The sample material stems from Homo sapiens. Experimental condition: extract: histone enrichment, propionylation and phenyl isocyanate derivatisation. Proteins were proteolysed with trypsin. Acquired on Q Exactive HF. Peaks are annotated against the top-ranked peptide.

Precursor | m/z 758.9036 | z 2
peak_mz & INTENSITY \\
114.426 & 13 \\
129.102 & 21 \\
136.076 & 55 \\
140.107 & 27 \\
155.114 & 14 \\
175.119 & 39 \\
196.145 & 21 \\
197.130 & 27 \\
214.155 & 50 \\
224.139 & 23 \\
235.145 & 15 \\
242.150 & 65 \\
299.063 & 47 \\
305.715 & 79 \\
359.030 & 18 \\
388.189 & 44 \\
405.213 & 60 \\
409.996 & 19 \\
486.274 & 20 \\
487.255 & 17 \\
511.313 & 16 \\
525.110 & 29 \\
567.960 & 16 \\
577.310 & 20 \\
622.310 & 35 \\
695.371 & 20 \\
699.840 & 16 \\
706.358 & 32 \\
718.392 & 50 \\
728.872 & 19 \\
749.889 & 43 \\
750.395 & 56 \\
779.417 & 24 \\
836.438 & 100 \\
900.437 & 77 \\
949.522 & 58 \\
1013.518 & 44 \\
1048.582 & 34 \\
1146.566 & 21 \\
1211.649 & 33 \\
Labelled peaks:
y1 175.119
y4 577.310
y5 706.358
y7 900.437
y8 1013.518
b2 242.150
b3 405.213
y6-CH4SO 779.417
y7-CH4SO 836.438
y8-CH4SO 949.522
y10-CH4SO 1211.649
b2-H2O 224.139
b3-NH3 388.189
b4-H2O 486.274
b4-NH3 487.255
a2 214.155
precursor-H2O++ 749.889
precursor-NH3++ 750.395
Imm-Y 136.076
Candidate: QLYVLGHEAM[+15.9949]K[+56.0262]R
P(correct): 0.85
Could also be: none in contention
Mods: oxidation on M10 and propionylation on K11; Chemical formula: C67H109N19O19S; Calculated mass: 1515.7868 Da; Mass error: +3.9 ppm; Intensity explained: 61%; Bonds covered: 7 of 11; Order not fixed by the main ion series: Q1-L2, G6-H7, A9-K11